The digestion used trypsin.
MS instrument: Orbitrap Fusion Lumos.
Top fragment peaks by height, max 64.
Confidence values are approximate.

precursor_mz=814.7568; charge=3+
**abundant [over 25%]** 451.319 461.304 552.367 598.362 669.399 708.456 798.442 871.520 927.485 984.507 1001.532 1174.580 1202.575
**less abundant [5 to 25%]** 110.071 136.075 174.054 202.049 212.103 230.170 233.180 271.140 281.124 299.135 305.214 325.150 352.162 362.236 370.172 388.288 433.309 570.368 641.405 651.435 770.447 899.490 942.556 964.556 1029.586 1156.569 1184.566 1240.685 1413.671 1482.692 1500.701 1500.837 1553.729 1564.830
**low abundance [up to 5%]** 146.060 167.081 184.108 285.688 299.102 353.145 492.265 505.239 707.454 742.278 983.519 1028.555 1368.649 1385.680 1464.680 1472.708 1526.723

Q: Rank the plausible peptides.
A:
- (+304.21)-GVHAEEGW(+31.99)PNSAYGVTK(+304.21) (prob. 90%)

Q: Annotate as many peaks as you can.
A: 110.071 Imm-H, 136.075 Imm-Y, 184.108 int(PN-CO), 212.103 int(PN), 281.124 int(PNS-H2O), 299.135 int(PNS), 305.214 intact tag, 362.236 b1, 370.172 int(PNSA), 433.309 a2, 451.319 y1, 461.304 b2, 552.367 y2, 570.368 a3, 598.362 b3, 641.405 a4, 651.435 y3, 669.399 b4, 708.456 y4, 770.447 a5, 798.442 b5, 871.520 y5, 899.490 a6, 927.485 b6, 942.556 y6, 984.507 b7, 1029.586 y7, 1174.580 a8, 1184.566 b8-H2O, 1202.575 b8, 1240.685 y9, 1385.680 a10, 1413.671 b10, 1472.708 a11, 1482.692 b11-H2O, 1500.701 b11, 1553.729 b12-H2O

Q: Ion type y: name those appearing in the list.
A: y1, y2, y3, y4, y5, y6, y7 and y9.